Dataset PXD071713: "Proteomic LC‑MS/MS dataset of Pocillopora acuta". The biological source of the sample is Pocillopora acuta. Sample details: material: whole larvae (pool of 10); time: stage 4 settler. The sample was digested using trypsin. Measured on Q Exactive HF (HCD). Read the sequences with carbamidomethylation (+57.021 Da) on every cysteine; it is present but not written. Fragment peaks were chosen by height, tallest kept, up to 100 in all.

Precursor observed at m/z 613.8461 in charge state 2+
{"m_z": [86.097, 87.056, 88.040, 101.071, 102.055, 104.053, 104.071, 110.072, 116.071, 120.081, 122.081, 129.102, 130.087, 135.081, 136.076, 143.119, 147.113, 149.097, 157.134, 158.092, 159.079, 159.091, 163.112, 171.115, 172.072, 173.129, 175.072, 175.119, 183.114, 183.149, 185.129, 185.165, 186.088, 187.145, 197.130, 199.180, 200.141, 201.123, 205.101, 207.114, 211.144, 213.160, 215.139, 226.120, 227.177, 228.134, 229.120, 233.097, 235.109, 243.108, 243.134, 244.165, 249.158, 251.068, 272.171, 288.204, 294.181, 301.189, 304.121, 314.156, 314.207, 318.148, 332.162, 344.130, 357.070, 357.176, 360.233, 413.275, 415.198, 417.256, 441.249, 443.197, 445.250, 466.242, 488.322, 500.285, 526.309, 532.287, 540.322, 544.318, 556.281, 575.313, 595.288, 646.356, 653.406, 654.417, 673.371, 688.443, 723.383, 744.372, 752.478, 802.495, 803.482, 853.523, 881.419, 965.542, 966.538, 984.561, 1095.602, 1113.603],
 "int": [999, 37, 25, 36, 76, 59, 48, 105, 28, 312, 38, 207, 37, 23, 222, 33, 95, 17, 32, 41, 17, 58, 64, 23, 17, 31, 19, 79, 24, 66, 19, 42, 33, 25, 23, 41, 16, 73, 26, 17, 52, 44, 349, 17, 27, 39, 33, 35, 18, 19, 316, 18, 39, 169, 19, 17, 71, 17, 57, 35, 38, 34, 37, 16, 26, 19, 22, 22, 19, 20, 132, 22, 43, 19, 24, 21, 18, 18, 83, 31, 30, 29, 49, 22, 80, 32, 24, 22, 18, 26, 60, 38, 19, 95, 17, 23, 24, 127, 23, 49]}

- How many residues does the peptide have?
  10 amino acid residues.

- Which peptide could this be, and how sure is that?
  {"IEMTVIVFFK": "99%"}

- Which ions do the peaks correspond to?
  y1 147.113, y2 294.181, y3 441.249, y4 540.322, y5 653.406, y6 752.478, y7 853.523, y8 984.561, y9 1113.603, b2 243.134, y1-H2O 129.102, y1-NH3 130.087, y8-H2O 966.538, y9-H2O 1095.602, b5-H2O 556.281, a2 215.139, internal TV-CO 173.129, internal TV-H2O 183.114, internal VI-CO 185.165, internal TV 201.123, internal MT-CO 205.101, internal VI 213.160, internal MT 233.097, internal MTV-H2O 314.156, internal TVI 314.207, internal MTV 332.162, internal TVIV 413.275, internal MTVI 445.250, Imm-L/I 86.097, Imm-E 102.055, Imm-M 104.053, Imm-F 120.081